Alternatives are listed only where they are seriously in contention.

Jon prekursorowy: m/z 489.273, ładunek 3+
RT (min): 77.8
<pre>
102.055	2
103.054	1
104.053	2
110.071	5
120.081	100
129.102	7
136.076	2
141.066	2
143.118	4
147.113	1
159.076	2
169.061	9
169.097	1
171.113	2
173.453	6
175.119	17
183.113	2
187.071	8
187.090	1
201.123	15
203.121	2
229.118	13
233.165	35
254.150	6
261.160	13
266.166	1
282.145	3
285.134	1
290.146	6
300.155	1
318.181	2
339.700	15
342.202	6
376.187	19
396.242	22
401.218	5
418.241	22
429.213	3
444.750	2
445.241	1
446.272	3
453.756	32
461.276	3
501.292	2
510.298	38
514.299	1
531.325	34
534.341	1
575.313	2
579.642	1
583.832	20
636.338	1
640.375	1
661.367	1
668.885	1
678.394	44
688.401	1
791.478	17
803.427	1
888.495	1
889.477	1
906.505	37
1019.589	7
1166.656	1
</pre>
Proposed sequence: EGLFLDLFIKDR, 99%
Formula: C69H108N16O19
Share of listed intensity explained: 92%
Bonds covered: 11 of 11
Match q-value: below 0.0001
Protein: Response regulator (SMUL_2821, A0AA86APK2)
Protein positions: 151-162
Protein's organism: Sulfurospirillum multivorans
Measured neutral mass: 1464.797 Da
Residues whose order the peaks leave open: none
Labelled peaks: 175.12 y1, 290.15 y2, 418.24 y3, 531.33 y4, 266.17 y4++, 678.39 y5, 339.70 y5++, 791.48 y6, 396.24 y6++, 906.51 y7, 453.76 y7++, 1019.59 y8, 510.30 y8++, 1166.66 y9, 583.83 y9++, 640.38 y10++, 668.89 y11++, 187.07 b2, 300.16 b3, 401.22 y3-NH3, 514.30 y4-NH3, 661.37 y5-NH3, 888.50 y7-H2O, 889.48 y7-NH3, 444.75 y7-H2O++, 445.24 y7-NH3++, 501.29 y8-H2O++, 575.31 y9-NH3++, 169.06 b2-H2O, 282.15 b3-H2O, 429.21 b4-H2O, 102.06 a1, 159.08 a2, 143.12 int. GL-CO, 171.11 int. GL, 201.12 int. LD-CO, 229.12 int. LD, 233.17 int. LF-CO, 261.16 int. LF, 318.18 int. GLF, 342.20 int. LDL, 376.19 int. FLD, 120.08 imm F

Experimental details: The study covers Sulfurospirillum multivorans and Sulfurospirillum cavolei NBRC 109482. Recorded for this sample: material: cells; extract: crude extract, short SDS gel cleanup. Proteins were cut into peptides with trypsin. Fragment spectra were generated by HCD and measured on Orbitrap Fusion.